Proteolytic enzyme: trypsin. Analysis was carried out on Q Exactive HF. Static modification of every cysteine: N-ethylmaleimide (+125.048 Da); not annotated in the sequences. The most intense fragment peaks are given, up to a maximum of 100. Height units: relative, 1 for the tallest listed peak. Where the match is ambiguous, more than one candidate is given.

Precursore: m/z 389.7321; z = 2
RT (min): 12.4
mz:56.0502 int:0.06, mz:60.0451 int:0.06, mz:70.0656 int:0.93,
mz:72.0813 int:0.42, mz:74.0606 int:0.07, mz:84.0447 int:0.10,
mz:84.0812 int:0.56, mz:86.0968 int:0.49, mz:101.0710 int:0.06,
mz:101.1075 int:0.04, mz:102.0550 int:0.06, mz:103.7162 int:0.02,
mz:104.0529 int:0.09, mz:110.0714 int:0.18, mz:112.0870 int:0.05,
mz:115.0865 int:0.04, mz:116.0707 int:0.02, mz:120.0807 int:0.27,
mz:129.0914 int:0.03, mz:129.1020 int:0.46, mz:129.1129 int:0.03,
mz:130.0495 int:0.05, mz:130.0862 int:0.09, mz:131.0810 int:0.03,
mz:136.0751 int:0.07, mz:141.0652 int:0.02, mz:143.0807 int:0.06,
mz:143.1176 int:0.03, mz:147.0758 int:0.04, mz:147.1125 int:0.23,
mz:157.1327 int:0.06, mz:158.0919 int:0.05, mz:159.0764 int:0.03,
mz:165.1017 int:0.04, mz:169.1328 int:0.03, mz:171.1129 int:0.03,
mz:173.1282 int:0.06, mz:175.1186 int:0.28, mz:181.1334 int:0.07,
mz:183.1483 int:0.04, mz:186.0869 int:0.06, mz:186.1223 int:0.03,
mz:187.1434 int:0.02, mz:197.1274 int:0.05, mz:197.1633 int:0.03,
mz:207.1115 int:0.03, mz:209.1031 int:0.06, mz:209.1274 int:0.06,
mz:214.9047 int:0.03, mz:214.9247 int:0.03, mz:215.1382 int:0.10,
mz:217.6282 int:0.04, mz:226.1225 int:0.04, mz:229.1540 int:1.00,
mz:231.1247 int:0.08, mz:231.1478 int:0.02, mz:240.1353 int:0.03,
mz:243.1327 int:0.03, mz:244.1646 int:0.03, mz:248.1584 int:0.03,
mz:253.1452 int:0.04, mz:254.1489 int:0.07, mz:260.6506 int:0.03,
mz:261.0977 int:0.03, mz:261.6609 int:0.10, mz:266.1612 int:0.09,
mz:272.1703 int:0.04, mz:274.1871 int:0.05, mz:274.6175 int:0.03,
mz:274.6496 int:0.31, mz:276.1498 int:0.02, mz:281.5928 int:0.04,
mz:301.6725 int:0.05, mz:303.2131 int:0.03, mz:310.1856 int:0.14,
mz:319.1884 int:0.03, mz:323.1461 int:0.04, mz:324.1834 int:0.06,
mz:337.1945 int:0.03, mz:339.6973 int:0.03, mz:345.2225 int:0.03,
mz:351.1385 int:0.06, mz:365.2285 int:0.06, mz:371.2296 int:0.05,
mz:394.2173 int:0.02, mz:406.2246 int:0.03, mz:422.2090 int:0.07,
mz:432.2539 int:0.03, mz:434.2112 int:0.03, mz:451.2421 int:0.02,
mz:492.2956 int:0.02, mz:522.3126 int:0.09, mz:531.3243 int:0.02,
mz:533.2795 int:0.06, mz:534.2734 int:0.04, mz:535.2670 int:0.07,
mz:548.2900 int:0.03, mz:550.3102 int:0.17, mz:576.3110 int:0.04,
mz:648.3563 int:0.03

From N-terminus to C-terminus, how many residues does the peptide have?
Residues: 7.

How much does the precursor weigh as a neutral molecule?
777.450 Da, where the mass equals 2 times (m/z − 1.00728).

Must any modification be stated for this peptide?
Modifications to report: none.

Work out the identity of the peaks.
229.1540 is y2, 266.1612 is b2, 337.1945 is b3, 451.2421 is b4, 226.1225 is b4^2, 550.3102 is b5, 324.1834 is b6^2, 319.1884 is b3-18, 434.2112 is b4-17, 533.2795 is b5-17, 101.1075 is a1, 522.3126 is a5, 323.1461 is internal HAN, 70.0656 is imm. P, 72.0813 is imm. V, 84.0812 is imm. K-17, 86.0968 is imm. L/I, 110.0714 is imm. H

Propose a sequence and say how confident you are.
{"KHANVPL": "90%"}

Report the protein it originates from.
Propionyl-CoA carboxylase beta chain, mitochondrial (Pccb, P07633), residues 535 to 541.